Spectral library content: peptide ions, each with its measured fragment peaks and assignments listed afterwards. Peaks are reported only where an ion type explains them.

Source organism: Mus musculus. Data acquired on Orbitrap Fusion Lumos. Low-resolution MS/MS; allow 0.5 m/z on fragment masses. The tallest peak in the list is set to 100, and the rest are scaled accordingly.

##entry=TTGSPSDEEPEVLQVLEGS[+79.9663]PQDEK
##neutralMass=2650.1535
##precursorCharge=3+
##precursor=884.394
| m/z | intensità (%) | assegnazione |
| :-: | :-: | :-: |
| 130.07 | 33 | y1-NH3 |
| 147.10 | 34 | y1 |
| 175.12 | 39 | a2 |
| 185.18 | 35 | b2-H2O |
| 203.19 | 24 | b2 |
| 242.17 | 51 | b3-H2O |
| 259.12 | 43 | y2-NH3 |
| 391.24 | 34 | y3 |
| 616.37 | 100 | y5 |
| 617.30 | 25 | y5 M+1 |
| 685.36 | 28 | y6-H3PO4 |
| 742.44 | 83 | y7-H3PO4 |
| 743.44 | 34 | y7-H3PO4 M+1 |
| 871.43 | 37 | y8-H3PO4 |
| 904.36 | 54 | b9 |
| 951.31 | 31 | y8-H2O |
| 984.47 | 45 | y9-H3PO4 |
| 985.46 | 29 | y9-H3PO4 M+1 |
| 1083.62 | 34 | y10-H3PO4 |
| 1130.49 | 49 | b11 |
| 1131.53 | 41 | b11 M+1 |
| 1229.55 | 31 | b12 |
ID confidence: 0.99

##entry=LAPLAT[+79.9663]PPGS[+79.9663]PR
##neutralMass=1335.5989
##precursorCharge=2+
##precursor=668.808
| m/z | intensità (%) | assegnazione |
| :-: | :-: | :-: |
| 157.11 | 13 | a2 or y1-H2O |
| 175.06 | 15 | y1 |
| 185.11 | 10 | b2 |
| 272.22 | 87 | y2 |
| 282.17 | 28 | b3 |
| 387.24 | 10 | y7-H3PO4(2+) |
| 398.22 | 9 | y4-H3PO4 |
| 422.86 | 17 | y8-H3PO4(2+) |
| 479.41 | 17 | y9-H3PO4(2+) |
| 495.26 | 14 | y5-H3PO4 |
| 496.22 | 10 | y4 |
| 528.34 | 22 | y9(2+) |
| 592.38 | 100 | y6-H3PO4 |
| 690.30 | 54 | y6 |
| 691.33 | 17 | y6 M+1 |
| 773.35 | 12 | y7-H3PO4 |
| 844.36 | 15 | y8-H3PO4 |
ID confidence: 0.99